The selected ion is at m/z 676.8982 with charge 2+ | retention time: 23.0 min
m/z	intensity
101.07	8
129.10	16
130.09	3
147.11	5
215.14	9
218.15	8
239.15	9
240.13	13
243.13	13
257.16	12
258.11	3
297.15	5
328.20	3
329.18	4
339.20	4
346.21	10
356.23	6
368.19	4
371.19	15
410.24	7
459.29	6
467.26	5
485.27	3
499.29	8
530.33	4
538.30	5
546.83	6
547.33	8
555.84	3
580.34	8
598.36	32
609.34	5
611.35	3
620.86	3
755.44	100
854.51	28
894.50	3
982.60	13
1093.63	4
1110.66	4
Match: IEQKVPQAIQAK
Reliability: confident
Mods: none
Chemical formula: C60H105N17O18
Backbone bonds with an ion: 9 of 11
Specificity: one end was not made by the enzyme
Residues whose order the peaks leave open: I1-E2, P6-Q7
Explained peaks:
- 755.44: y7+
- 598.36: b5+
- 854.51: y8+
- 129.10: y1-H2O+
- 371.19: b3+
- 243.13: b2+
- 982.60: y9+
- 257.16: int(QK)
- 346.21: y3+
- 215.14: a2+
- 547.33: y10-NH3++
- 580.34: b5-H2O+
- 101.07: imm Q
- 218.15: y2+
- 499.29: b4+
- 410.24: int(PQAI)
- 356.23: int(QKV)
- 459.29: y4+
- 538.30: int(PQAIQ)
- 609.34: int(PQAIQA)
- 147.11: y1+
- 297.15: int(PQA)
- 1110.66: y10+
- 1093.63: y10-NH3+
- 329.18: y3-NH3+
- 530.33: y5+
- 339.20: b6-H2O++
- 485.27: int(EQKV)
- 555.84: y10++
- 258.11: int(EQ)
- 611.35: y11-H2O++
- 894.50: b8+
- 328.20: y3-H2O+
- 130.09: y1-NH3+

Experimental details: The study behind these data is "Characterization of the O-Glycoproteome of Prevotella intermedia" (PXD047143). Species of origin: Prevotella intermedia ATCC 25611 = DSM 20706. Protease used: trypsin. What were the spectra measured on? Orbitrap Fusion Lumos.